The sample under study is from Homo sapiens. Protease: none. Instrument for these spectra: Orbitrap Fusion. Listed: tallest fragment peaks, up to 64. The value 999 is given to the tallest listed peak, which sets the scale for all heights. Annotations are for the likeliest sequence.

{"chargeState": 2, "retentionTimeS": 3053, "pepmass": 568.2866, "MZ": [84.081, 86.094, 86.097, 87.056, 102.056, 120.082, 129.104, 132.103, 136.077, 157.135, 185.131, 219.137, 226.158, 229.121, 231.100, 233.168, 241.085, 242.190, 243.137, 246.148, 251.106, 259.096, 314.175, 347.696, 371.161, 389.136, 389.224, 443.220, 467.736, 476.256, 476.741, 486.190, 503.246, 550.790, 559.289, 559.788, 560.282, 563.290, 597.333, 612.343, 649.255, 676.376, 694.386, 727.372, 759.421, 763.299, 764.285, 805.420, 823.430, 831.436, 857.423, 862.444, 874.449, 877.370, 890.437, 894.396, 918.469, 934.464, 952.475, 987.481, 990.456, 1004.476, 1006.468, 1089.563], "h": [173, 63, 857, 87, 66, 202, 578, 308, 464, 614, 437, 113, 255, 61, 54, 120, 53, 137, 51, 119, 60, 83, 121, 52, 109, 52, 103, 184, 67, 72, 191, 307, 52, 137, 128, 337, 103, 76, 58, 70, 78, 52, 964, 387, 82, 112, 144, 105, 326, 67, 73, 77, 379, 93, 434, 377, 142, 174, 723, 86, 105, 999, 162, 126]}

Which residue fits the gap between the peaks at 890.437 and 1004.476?
Observed difference: 114.039. Matching residue: asparagine (N). Residue mass: 114.043.

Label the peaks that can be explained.
132.103 [y1 +L] | 246.148 [y2 +N] | 894.396 [y8] | 242.190 [b2 +KL] | 612.343 [b6] | 727.372 [b7 +D] | 890.437 [b8 +Y] | 1004.476 [b9 +N] | 229.121 [y2-NH3] | 877.370 [y8-NH3] | 990.456 [y9-NH3] | 862.444 [a8] | 559.289 [prec-H2O++] | 371.161 [int. PSGE] | 389.136 [int. SGED] | 486.190 [int. PSGED] | 649.255 [int. PSGEDY] | 84.081 [imm(K-NH3)] | 86.097 [imm(L/I)] | 87.056 [imm(N)] | 102.056 [imm(E)] | 136.077 [imm(Y)]

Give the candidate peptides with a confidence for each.
KLPSGEDYNL, probability 99%
Likely co-fragmented peptide: ALEEPKYSSL (2+), giving 185.131 [b2] | 219.137 [y2] | 314.175 [b3] | 443.220 [b4] | 597.333 [y5] | 694.386 [y6] | 823.430 [y7] | 831.436 [b7] | 918.469 [b8] | 952.475 [y8]